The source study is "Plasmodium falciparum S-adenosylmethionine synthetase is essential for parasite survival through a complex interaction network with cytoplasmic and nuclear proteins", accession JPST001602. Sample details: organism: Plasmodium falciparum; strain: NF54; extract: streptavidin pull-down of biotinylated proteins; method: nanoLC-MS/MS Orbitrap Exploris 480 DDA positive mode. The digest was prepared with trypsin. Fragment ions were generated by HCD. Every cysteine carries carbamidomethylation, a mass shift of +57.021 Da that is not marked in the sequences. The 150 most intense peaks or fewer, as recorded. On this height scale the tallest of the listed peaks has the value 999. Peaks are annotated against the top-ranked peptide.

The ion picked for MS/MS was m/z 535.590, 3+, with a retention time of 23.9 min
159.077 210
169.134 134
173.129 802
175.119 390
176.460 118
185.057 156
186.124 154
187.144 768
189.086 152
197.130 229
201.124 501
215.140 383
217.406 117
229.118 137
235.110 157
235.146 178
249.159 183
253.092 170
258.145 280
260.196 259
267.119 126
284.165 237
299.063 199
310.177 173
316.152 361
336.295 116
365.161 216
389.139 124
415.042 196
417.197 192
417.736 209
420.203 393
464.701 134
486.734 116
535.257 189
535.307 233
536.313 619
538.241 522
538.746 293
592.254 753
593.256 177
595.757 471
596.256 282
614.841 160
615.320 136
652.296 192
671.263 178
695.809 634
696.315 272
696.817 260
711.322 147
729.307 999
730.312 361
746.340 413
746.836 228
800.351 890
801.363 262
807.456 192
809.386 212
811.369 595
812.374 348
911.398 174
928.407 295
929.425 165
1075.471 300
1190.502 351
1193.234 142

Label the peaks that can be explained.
[(175.119, "y1"), (420.203, "y3"), (592.254, "y5"), (729.307, "y6"), (365.161, "y6^2+"), (800.351, "y7"), (928.407, "y8"), (464.701, "y8^2+"), (1075.471, "y9"), (538.241, "y9^2+"), (1190.502, "y10"), (595.757, "y10^2+"), (652.296, "y11^2+"), (695.809, "y12^2+"), (746.340, "y13^2+"), (215.140, "b2"), (911.398, "y8-NH3"), (197.130, "b2-H2O"), (284.165, "b3-H2O"), (187.144, "a2"), (173.129, "int. SL-CO"), (189.086, "int. TS"), (201.124, "int. SL"), (229.118, "int. LD"), (316.152, "int. SLD"), (417.197, "int. TSLD"), (538.746, "y9^2+ iso1"), (593.256, "y5 iso1"), (596.256, "y10^2+ iso1"), (696.315, "y12^2+ iso1"), (696.817, "y12^2+ iso2"), (730.312, "y6 iso1"), (746.836, "y13^2+ iso1")]

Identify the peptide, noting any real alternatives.
* ITSLDFQAHGDMNR - very high

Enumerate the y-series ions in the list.
y1, y3, y5, y6, y7, y8, y9, y10, y11, y12 and y13.

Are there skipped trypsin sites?
The peptide contains none.